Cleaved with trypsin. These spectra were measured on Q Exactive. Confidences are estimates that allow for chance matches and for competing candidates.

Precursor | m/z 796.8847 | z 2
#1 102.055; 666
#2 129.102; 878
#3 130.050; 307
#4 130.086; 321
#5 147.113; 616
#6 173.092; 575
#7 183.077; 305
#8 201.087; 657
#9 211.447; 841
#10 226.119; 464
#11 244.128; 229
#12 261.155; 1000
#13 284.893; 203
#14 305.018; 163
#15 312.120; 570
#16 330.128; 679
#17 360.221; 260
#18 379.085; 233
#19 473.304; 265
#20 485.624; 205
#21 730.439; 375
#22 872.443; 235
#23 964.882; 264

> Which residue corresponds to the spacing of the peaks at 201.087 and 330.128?
The two peaks differ by 129.041; this matches glutamate (E), residue mass 129.043.

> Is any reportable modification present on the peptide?
No modifications to list.

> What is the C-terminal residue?
Lysine, written K.

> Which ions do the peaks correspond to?
147.11 (y1), 261.16 (y2), 360.22 (y3), 473.30 (y4), 730.44 (y6), 201.09 (b2), 330.13 (b3), 129.10 (y1-H2O), 130.09 (y1-NH3), 244.13 (y2-NH3), 183.08 (b2-H2O), 312.12 (b3-H2O), 102.06 (a1), 173.09 (a2)

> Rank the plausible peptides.
1) EAEMSEWKELVNK (prob. 99%)

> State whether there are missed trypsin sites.
1 missed, following K8.

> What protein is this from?
CTP synthase (pyrG, P13242), residues 271 to 283.

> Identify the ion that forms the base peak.
The signal at m/z 261.155 corresponds to y2, namely the last 2 residues (NK), charge 1+.

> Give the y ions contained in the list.
y1, y2, y3, y4 and y6.